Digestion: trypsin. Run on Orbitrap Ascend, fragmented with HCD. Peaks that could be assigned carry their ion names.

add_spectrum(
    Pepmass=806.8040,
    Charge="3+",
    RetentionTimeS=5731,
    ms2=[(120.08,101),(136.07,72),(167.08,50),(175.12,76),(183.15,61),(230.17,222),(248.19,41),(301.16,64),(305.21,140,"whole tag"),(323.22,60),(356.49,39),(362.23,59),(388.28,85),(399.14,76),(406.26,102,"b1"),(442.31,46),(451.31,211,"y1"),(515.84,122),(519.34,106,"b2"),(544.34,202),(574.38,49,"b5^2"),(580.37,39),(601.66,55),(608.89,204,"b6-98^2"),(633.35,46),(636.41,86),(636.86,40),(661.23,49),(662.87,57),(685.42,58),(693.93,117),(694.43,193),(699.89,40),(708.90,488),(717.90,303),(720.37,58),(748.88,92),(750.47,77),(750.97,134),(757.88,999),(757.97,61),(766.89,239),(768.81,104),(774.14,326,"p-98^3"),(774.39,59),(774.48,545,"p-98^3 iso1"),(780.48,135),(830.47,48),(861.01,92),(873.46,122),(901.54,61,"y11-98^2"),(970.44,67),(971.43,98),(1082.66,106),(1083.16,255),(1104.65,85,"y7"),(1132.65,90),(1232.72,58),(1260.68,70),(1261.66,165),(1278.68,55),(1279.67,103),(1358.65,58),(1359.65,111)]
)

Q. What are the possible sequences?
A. (tmtpro)-TIPVK(tmtpro)S(ph)PNLSEIK(tmtpro)
Certainty: almost certain, 99%